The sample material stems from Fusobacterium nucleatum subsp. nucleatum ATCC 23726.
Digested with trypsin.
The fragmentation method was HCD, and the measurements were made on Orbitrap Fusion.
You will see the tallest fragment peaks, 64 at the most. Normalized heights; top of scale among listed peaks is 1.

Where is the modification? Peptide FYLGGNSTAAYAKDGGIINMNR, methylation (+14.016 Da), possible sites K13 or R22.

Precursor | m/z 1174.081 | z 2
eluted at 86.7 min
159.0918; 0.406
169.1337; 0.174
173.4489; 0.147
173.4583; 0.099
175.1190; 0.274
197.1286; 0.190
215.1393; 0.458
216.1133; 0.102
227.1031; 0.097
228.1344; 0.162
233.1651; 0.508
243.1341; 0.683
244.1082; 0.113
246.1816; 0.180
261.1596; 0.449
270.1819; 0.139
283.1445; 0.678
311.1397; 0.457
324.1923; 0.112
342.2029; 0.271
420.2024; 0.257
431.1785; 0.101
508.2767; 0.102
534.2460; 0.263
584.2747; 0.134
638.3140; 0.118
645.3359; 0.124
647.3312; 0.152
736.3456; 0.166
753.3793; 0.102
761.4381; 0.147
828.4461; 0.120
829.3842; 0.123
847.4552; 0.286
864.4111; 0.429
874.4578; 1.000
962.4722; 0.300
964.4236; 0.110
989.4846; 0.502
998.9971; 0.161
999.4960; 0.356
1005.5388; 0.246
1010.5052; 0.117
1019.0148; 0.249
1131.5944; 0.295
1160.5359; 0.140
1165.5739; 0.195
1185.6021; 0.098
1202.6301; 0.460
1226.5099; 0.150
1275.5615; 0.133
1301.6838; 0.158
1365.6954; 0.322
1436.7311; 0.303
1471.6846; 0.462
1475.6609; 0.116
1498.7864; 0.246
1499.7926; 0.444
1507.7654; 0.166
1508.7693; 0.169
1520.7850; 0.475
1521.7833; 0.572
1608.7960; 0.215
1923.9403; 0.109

The signal assigned to y1 at 175.1190, y8 at 874.4578 and y9 at 989.4846 is compatible with K13 and not with R22. With the modification at K13, the peptide reads FYLGGNSTAAYAK(+14.02)DGGIINMNR.

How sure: highly likely
Annotation: 175.1190 -> y1 | 228.1344 -> int(LGG) | 283.1445 -> a2 | 311.1397 -> b2 | 420.2024 -> y3 | 534.2460 -> y4 | 647.3312 -> y5 | 874.4578 -> y8 | 962.4722 -> y19++ | 989.4846 -> y9 | 1010.5052 -> y20-NH3++ | 1019.0148 -> y20++ | 1131.5944 -> y10 | 1165.5739 -> parent-NH3++ | 1185.6021 -> y11-NH3 | 1202.6301 -> y11 | 1365.6954 -> y12 | 1436.7311 -> y13 | 1507.7654 -> y14 | 1508.7693 -> y14 isotope | 1923.9403 -> y19